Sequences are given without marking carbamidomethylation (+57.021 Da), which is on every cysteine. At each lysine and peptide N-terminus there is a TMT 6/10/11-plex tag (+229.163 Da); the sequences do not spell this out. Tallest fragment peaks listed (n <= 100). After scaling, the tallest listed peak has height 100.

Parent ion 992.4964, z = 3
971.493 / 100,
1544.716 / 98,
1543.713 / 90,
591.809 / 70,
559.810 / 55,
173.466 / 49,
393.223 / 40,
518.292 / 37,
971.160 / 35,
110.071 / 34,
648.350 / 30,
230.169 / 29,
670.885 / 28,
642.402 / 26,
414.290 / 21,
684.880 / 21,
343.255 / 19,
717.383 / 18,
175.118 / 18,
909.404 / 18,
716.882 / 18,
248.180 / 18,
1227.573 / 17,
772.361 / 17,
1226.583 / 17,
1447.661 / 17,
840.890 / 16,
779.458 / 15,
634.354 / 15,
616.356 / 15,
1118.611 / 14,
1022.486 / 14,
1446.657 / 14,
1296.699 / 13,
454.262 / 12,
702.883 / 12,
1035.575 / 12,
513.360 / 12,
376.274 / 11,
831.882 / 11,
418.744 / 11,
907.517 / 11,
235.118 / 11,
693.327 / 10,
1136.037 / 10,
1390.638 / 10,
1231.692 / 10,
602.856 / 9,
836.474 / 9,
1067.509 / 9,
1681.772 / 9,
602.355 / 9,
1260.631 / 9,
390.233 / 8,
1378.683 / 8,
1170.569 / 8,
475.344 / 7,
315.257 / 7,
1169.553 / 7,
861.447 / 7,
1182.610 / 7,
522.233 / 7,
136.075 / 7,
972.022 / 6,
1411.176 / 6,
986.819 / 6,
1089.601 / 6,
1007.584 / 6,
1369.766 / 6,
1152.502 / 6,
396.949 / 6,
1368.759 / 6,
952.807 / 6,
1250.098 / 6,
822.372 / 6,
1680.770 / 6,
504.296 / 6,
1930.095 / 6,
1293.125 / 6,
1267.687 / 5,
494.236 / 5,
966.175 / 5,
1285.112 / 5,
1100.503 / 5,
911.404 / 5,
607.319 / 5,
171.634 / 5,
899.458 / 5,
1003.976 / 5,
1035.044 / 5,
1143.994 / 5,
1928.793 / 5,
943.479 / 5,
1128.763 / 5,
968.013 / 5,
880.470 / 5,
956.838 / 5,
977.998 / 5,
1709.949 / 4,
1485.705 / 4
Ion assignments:
175.118	y1
393.223	y3
693.327	y6
822.372	y7
909.404	y8
1022.486	y9
1169.553	y10
1226.583	y11
1446.657	y13
1543.713	y14
772.361	y14^2+
1680.770	y15
840.890	y15^2+
343.255	b1
414.290	b2
513.360	b3
642.402	b4
779.458	b5
390.233	b5^2+
836.474	b6
418.744	b6^2+
907.517	b7
454.262	b7^2+
1035.575	b8
518.292	b8^2+
1182.610	b9
591.809	b9^2+
648.350	b10^2+
716.882	b11^2+
831.882	y15-H2O^2+
1118.611	b9-CH4SO
1231.692	b10-CH4SO
1368.759	b11-CH4SO
315.257	a1
1007.584	a8
971.160	parent-CH4SO^3+
986.819	parent-NH3^3+
235.118	internal-HP
522.233	internal-PGYGF
110.071	imm. H
136.075	imm. Y
230.169	whole tag
717.383	b11^2+ M+1
971.493	parent-CH4SO^3+ M+1
1369.766	b11-CH4SO M+1
1447.661	y13 M+1
1544.716	y14 M+1
1681.772	y15 M+1
First choice: IAVEHGAQM(+15.99)IHPGYGFLSENADFAR (0.99)
Mods: oxidation on M9
Molecular formula: C130[13C]4H200N35[15N]O39S
Theoretical neutral mass: 2974.4599 Da
Precursor mass error: +2.5 ppm
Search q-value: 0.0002
Species: Chaetomium thermophilum
Precursor neutral mass: 2974.467 Da
Order not shown by the fragments: G13-Y14, N20-D22, F23-A24

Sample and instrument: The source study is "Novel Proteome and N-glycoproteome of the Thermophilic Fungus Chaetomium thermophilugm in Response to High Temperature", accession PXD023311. The origin of the sample is Thermochaetoides thermophila. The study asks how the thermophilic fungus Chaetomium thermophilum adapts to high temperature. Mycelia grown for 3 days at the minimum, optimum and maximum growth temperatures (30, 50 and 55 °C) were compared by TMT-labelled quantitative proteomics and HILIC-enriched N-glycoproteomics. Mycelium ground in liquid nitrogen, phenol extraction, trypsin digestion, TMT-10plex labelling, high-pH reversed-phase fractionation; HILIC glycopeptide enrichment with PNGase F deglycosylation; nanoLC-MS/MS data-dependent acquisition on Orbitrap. The proteins had been digested by trypsin. Instrument: Q Exactive Plus; fragmentation: HCD.